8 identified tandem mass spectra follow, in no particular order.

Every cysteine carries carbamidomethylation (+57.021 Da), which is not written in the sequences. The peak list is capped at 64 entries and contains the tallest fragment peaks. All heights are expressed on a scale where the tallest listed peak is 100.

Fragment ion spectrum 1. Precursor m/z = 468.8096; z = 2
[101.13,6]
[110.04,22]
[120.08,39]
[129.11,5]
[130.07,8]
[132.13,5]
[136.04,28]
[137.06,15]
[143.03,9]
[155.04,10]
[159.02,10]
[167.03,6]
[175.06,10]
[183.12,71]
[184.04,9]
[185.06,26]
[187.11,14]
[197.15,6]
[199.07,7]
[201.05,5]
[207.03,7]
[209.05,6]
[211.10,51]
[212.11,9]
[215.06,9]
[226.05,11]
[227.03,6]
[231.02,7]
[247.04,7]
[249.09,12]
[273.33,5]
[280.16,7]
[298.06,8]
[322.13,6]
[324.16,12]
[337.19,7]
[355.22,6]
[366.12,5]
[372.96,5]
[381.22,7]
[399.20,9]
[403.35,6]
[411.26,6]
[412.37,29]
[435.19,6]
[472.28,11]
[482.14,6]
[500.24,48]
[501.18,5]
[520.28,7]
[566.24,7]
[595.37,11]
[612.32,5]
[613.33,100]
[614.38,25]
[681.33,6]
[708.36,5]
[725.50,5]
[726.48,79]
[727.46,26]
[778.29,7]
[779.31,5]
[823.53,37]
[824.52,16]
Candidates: {"IPLLTTIR[Label:13C(6)15N(4)]": "99%"}
Error: +0.3 ppm; Backbone bonds with an ion: 7 of 7; Precursor neutral mass: 935.605 Da
Fragment assignments:
* 167.03 = y1-H2O
* 183.12 = a2
* 185.06 = y1
* 211.10 = b2
* 280.16 = y2-H2O
* 298.06 = y2
* 324.16 = b3
* 381.22 = y3-H2O
* 399.20 = y3
* 412.37 = y7++
* 500.24 = y4
* 501.18 = y4 isotope
* 520.28 = b5-H2O
* 595.37 = y5-H2O
* 613.33 = y5
* 614.38 = y5 isotope
* 708.36 = y6-H2O
* 726.48 = y6
* 727.46 = y6 isotope
* 823.53 = y7
* 824.52 = y7 isotope

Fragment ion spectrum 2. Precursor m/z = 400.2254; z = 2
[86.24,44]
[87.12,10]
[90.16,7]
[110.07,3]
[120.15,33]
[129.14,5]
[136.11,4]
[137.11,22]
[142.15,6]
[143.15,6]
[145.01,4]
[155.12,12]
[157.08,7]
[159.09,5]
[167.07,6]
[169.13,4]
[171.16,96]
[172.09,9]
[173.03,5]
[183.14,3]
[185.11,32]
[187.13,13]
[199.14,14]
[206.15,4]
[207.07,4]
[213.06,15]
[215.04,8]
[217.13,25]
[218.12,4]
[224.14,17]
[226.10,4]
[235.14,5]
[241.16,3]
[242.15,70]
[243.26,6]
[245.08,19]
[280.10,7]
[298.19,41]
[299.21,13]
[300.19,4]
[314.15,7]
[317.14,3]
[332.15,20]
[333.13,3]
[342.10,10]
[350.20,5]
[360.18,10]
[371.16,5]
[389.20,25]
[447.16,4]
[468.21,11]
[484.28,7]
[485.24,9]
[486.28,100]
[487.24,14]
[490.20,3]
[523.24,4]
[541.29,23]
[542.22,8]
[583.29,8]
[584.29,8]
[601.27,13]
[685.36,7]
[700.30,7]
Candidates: {"VVDPFSK[Label:13C(6)15N(2)]": "99%"}
Error: -0.6 ppm; Backbone bonds with an ion: 6 of 6; Precursor neutral mass: 798.436 Da
Fragment assignments:
* 120.15 = Imm-F
* 137.11 = y1-H2O
* 155.12 = y1
* 171.16 = a2
* 199.14 = b2
* 224.14 = y2-H2O
* 242.15 = y2
* 314.15 = b3
* 389.20 = y3
* 468.21 = y4-H2O
* 486.28 = y4
* 487.24 = y4 isotope
* 583.29 = y5-H2O
* 584.29 = y5-NH3
* 601.27 = y5
* 700.30 = y6

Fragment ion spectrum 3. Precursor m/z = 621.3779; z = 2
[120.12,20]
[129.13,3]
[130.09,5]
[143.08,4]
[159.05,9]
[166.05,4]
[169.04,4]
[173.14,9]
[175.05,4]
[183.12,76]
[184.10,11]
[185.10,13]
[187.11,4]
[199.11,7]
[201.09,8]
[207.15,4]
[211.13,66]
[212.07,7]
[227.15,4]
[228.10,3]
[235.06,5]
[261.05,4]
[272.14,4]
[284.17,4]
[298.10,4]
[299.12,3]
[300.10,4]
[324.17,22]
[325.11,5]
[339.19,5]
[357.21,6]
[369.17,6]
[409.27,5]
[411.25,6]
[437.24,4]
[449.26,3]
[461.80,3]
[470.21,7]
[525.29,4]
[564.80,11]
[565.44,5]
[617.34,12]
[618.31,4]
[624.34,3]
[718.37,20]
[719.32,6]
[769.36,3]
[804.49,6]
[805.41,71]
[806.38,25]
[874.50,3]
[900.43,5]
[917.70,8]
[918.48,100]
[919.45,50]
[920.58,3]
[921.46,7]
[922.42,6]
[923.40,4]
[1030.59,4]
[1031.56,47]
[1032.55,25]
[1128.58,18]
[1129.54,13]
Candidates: {"IPILSTFLTAR[Label:13C(6)15N(4)]": "99%"}
Error: -0.5 ppm; Backbone bonds with an ion: 9 of 10; Precursor neutral mass: 1240.741 Da
Fragment assignments:
* 120.12 = Imm-F
* 183.12 = a2
* 185.10 = y1
* 211.13 = b2
* 324.17 = b3
* 339.19 = y3-H2O
* 357.21 = y3
* 409.27 = a4
* 437.24 = b4
* 470.21 = y4
* 564.80 = y10++
* 617.34 = y5
* 618.31 = y5 isotope
* 718.37 = y6
* 719.32 = y6 isotope
* 805.41 = y7
* 806.38 = y7 isotope
* 900.43 = y8-H2O
* 918.48 = y8
* 919.45 = y8 isotope
* 1031.56 = y9
* 1032.55 = y9 isotope
* 1128.58 = y10
* 1129.54 = y10 isotope

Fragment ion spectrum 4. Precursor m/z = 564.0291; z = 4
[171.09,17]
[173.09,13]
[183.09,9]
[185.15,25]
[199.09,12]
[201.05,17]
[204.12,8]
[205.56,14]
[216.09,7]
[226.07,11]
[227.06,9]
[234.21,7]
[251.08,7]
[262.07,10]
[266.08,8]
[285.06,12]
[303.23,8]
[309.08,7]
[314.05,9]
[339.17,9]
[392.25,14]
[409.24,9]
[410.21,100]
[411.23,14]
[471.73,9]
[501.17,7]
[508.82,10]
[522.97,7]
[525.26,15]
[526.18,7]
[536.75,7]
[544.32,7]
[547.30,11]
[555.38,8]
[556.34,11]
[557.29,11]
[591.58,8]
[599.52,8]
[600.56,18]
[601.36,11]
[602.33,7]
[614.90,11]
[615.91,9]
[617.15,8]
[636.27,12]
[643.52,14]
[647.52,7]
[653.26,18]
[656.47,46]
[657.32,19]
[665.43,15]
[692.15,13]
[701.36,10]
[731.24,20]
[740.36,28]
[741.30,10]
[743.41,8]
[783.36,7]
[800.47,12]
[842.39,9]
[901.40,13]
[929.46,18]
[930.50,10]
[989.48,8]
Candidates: {"LSSFYHHEAGVTALSQDPQR[Label:13C(6)15N(4)]": "99%"}
Error: +1.0 ppm; Backbone bonds with an ion: 9 of 19; Precursor neutral mass: 2252.087 Da
Fragment assignments:
* 173.09 = a2
* 183.09 = b2-H2O
* 185.15 = y1
* 201.05 = b2
* 205.56 = y3++
* 392.25 = y3-H2O
* 410.21 = y3
* 411.23 = y3 isotope
* 525.26 = y4
* 526.18 = y4 isotope
* 536.75 = b9++
* 556.34 = b10-H2O++
* 591.58 = y11++
* 614.90 = b11++
* 636.27 = y5-NH3
* 653.26 = y5
* 656.47 = b12-H2O++ or y17+++
* 665.43 = b12++
* 740.36 = y6
* 741.30 = y6 isotope

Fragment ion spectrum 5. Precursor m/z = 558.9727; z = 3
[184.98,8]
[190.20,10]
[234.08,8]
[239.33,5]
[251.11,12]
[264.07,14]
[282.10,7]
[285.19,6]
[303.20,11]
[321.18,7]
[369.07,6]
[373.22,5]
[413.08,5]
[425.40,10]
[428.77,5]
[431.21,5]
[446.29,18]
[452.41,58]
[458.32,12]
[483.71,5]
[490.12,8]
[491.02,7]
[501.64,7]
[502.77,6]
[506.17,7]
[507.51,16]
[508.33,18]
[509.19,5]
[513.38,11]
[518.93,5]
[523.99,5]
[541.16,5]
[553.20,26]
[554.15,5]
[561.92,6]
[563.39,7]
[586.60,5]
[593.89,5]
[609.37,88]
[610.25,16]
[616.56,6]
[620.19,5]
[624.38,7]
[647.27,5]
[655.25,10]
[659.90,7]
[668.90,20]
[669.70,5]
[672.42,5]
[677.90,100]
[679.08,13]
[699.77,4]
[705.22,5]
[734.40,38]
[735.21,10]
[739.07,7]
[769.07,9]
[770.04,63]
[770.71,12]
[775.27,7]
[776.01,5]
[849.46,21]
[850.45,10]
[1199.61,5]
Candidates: {"K[Label:13C(6)15N(2)]ALHSDR[Label:13C(6)15N(4)]PPSASQPR[Label:13C(6)15N(4)]": "99%"}
Error: +0.4 ppm; Backbone bonds with an ion: 9 of 14; Precursor neutral mass: 1673.896 Da
Fragment assignments:
* 184.98 = y1
* 190.20 = b2-H2O
* 264.07 = y2-H2O or b5-H2O++
* 282.10 = y2
* 303.20 = b3-H2O
* 321.18 = b3
* 425.40 = y8++
* 452.41 = y12+++
* 458.32 = b4
* 508.33 = y9++
* 553.20 = parent-H2O+++
* 609.37 = y11++
* 655.25 = y6
* 668.90 = y12-H2O++
* 677.90 = y12++
* 734.40 = y13++
* 770.04 = y14++
* 849.46 = y8
* 850.45 = y8 isotope
* 1199.61 = y11-H2O

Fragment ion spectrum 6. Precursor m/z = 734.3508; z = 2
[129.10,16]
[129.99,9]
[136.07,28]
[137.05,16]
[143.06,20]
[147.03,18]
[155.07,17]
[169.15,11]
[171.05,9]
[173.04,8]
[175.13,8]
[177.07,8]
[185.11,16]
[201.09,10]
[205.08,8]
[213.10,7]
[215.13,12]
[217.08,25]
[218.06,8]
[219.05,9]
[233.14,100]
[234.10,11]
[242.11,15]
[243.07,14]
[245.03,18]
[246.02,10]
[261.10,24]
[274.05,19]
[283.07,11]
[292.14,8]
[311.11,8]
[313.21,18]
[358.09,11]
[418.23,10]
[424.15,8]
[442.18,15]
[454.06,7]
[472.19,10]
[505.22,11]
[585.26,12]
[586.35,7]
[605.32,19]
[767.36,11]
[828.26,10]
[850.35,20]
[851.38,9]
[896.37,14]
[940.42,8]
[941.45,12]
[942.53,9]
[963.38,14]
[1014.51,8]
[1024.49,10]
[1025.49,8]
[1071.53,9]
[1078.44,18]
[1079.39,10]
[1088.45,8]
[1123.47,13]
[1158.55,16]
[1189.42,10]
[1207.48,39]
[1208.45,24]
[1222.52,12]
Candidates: {"FIEDLNMYEASK[Label:13C(6)15N(2)]": "99%"}
Error: +1.9 ppm; Backbone bonds with an ion: 9 of 11; Precursor neutral mass: 1466.687 Da
Fragment assignments:
* 136.07 = Imm-Y
* 155.07 = y1
* 233.14 = a2
* 242.11 = y2
* 261.10 = b2
* 313.21 = y3
* 424.15 = y4-H2O
* 442.18 = y4
* 505.22 = b4
* 605.32 = y5
* 850.35 = y7
* 851.38 = y7 isotope
* 963.38 = y8
* 1078.44 = y9
* 1079.39 = y9 isotope
* 1207.48 = y10

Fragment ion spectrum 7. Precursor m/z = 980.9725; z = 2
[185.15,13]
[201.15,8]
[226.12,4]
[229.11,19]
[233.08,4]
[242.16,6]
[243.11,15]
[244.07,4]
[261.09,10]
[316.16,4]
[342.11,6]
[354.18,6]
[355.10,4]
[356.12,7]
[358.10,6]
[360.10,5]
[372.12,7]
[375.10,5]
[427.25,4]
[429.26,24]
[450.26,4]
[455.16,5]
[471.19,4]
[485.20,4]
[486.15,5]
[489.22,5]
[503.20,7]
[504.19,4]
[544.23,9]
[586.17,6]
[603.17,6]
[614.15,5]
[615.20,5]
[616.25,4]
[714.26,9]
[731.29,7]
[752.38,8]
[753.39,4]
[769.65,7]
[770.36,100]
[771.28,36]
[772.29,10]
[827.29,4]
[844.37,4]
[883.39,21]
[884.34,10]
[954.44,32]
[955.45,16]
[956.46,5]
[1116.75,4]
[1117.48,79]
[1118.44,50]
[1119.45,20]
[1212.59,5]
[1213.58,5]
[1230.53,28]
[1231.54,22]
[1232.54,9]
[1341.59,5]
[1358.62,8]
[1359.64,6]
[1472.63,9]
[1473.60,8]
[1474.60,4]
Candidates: {"VEMENQIYAIPEDIMR[Label:13C(6)15N(4)]": "99%"}
Error: -0.3 ppm; Backbone bonds with an ion: 13 of 15; Precursor neutral mass: 1959.930 Da
Fragment assignments:
* 185.15 = y1
* 201.15 = a2
* 229.11 = b2
* 316.16 = y2
* 342.11 = b3-H2O
* 360.10 = b3
* 429.26 = y3
* 471.19 = b4-H2O
* 489.22 = b4
* 544.23 = y4
* 586.17 = b5-NH3
* 603.17 = b5
* 714.26 = b6-NH3
* 731.29 = b6
* 752.38 = y6-H2O
* 770.36 = y6
* 771.28 = y6 isotope
* 827.29 = b7-NH3
* 844.37 = b7
* 883.39 = y7
* 884.34 = y7 isotope
* 954.44 = y8
* 955.45 = y8 isotope
* 1117.48 = y9
* 1118.44 = y9 isotope
* 1212.59 = y10-H2O
* 1213.58 = y10-NH3
* 1230.53 = y10
* 1231.54 = y10 isotope
* 1341.59 = y11-NH3
* 1358.62 = y11
* 1359.64 = y11 isotope
* 1472.63 = y12
* 1473.60 = y12 isotope

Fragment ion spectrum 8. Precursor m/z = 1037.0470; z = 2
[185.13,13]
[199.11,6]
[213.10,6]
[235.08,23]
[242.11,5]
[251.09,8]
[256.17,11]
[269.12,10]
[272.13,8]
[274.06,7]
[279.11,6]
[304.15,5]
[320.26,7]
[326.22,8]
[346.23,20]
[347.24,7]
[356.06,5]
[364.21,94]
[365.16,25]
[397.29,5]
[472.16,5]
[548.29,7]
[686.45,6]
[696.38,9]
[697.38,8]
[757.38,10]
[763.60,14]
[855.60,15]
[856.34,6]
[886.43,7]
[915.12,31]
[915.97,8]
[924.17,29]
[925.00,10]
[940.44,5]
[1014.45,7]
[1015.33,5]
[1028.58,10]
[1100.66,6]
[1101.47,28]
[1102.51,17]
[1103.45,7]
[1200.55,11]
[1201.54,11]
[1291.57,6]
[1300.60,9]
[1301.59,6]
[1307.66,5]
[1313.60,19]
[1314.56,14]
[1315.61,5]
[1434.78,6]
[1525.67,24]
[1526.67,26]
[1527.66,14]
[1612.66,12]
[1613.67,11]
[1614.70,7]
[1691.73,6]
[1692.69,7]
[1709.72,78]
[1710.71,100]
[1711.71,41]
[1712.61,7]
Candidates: {"LLHPSPDLVSQEATLSEAR[Label:13C(6)15N(4)]": "99%"}
Error: +0.8 ppm; Backbone bonds with an ion: 14 of 18; Precursor neutral mass: 2072.079 Da
Fragment assignments:
* 185.13 = y1
* 199.11 = a2
* 256.17 = y2
* 346.23 = b3-H2O
* 364.21 = b3
* 365.16 = b3 isotope
* 472.16 = y4
* 548.29 = b5
* 686.45 = y6
* 757.38 = y7
* 763.60 = y14++
* 855.60 = y16++
* 886.43 = y8
* 915.12 = y17-H2O++
* 924.17 = y17++
* 1014.45 = y9
* 1015.33 = y9 isotope
* 1101.47 = y10
* 1102.51 = y10 isotope
* 1200.55 = y11
* 1201.54 = y11 isotope
* 1313.60 = y12
* 1314.56 = y12 isotope
* 1525.67 = y14
* 1526.67 = y14 isotope
* 1612.66 = y15
* 1613.67 = y15 isotope
* 1691.73 = y16-H2O
* 1692.69 = y16-NH3
* 1709.72 = y16
* 1710.71 = y16 isotope

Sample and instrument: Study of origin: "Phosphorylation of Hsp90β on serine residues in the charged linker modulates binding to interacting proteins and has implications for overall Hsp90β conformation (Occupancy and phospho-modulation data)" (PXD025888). The biological material was derived from Homo sapiens. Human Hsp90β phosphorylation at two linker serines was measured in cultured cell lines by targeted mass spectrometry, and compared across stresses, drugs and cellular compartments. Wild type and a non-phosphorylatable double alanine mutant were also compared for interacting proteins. Acquisition was done on Orbitrap Fusion. Fragment masses are of low resolution, good to about 0.5 m/z.